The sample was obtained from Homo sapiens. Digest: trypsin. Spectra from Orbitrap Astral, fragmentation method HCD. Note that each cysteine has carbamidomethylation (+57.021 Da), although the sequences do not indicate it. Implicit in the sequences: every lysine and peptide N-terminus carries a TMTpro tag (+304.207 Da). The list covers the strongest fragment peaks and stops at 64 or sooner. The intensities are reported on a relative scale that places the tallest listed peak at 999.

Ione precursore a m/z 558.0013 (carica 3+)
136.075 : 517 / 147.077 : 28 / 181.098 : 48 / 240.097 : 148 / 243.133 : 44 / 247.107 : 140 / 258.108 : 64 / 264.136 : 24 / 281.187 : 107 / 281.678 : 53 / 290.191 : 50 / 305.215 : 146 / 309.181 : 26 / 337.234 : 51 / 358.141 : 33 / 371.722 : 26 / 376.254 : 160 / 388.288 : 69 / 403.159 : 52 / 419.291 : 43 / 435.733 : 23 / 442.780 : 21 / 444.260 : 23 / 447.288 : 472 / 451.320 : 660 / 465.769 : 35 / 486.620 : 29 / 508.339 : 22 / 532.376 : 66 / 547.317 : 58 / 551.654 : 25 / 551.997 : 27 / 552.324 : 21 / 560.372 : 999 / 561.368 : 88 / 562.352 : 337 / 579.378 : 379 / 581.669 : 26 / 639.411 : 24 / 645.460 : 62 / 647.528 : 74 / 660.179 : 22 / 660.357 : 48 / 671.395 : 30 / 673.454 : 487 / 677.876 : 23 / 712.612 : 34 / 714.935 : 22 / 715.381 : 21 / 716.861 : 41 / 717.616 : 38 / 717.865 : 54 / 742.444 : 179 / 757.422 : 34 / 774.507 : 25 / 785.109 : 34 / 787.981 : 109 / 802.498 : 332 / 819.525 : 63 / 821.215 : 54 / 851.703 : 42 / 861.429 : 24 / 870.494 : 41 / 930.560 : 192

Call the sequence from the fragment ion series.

Precursor m/z 558.0013 at 3+ works out to 1670.982 Da neutral mass.

y series (read from the C-terminus; start 19.018, water plus a proton):
y1 451.320: +432.302 = K(+304.21)
y2 579.378: +128.058 = Q
y3 742.444: +163.066 = Y
y4 870.494: +128.050 = Q
What remains between the final y ion and the whole peptide (MH+)? 801.50 = an open gap

With a proton (1.007) as the starting point, the b ladder from the N-terminus reads:
b1 376.254: +375.247 = A with the terminal +304.21
b2 447.288: +71.034 = A
b3 560.372: +113.084 = L/I
b4 673.454: +113.082 = L/I
b5 802.498: +129.044 = E
b6 930.560: +128.062 = Q
From the final b ion to the full peptide (MH+, water subtracted): 723.42 = an open gap

Match: AALLEQYQK, calculated mass 1670.985 Da. The steps do not tell L from I, so the letters chosen there are not shown by the ladders.

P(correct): 0.99
What each peak is:
ion	m/z
b3	560.372
y1	451.320
imm. Y	136.075
b4	673.454
b2	447.288
y2	579.378
y2-NH3	562.352
b5	802.498
b6	930.560
y3	742.444
b1	376.254
internal EQ-H2O	240.097
whole tag	305.215
y2-H2O	561.368
a3	532.376
internal EQ	258.108
a4	645.460
y2-NH3²⁺	281.678
y2²⁺	290.191
internal LE	243.133
a2	419.291
y4	870.494
prec-H2O³⁺	551.997
y3²⁺	371.722
a5	774.507
prec-NH3³⁺	552.324